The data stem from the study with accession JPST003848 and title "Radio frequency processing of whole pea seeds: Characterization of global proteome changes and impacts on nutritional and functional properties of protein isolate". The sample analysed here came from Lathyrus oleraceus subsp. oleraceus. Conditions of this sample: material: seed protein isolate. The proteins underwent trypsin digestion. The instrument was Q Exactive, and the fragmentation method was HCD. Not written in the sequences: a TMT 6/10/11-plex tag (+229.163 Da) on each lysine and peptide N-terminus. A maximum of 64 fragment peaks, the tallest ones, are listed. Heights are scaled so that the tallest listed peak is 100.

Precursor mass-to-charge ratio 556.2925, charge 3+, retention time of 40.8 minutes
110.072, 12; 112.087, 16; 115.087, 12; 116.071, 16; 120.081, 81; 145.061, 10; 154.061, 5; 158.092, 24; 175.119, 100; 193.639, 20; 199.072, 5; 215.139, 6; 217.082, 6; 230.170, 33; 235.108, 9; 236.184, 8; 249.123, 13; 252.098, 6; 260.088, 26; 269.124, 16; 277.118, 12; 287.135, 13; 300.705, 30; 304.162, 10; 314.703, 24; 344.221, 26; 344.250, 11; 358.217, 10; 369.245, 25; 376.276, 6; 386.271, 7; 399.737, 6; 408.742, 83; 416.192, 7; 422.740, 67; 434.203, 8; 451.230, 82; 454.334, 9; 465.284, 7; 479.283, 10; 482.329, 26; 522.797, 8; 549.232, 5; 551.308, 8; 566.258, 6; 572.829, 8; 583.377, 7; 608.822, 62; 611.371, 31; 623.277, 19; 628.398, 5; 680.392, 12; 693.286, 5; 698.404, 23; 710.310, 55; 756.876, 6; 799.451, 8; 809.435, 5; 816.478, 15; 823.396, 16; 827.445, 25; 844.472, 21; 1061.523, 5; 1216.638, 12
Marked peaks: y1+ (175.119), y2+ (304.162), y3+ (451.230), y4+ (566.258), y5+ (623.277), y6+ (710.310), y7+ (823.396), b1+ (386.271), b1++ (193.639), b3+ (628.398), b3++ (314.703), b4++ (358.217), b5+ (844.472), b5++ (422.740), b6++ (479.283), b7++ (522.797), b8++ (551.308), b9+ (1216.638), b9++ (608.822), y1-NH3+ (158.092), y2-NH3+ (287.135), y3-NH3+ (434.203), y4-NH3+ (549.232), y6-NH3+ (693.286), b2-NH3+ (482.329), b3-NH3+ (611.371), b4-NH3+ (698.404), b5-NH3+ (827.445), a5+ (816.478), internal-SG (145.061), internal-ES-H2O (199.072), internal-ES (217.082), internal-FE-CO (249.123), internal-SGD (260.088), internal-FE (277.118), imm. R-NH3 (112.087), imm. F (120.081), tag ion (230.170)
Proposed peptides:
#1 RLESEISGDFER	likely, 80%
#2 RLESELSGDFER	unlikely, 20%
Neutral mass: 1665.856 Da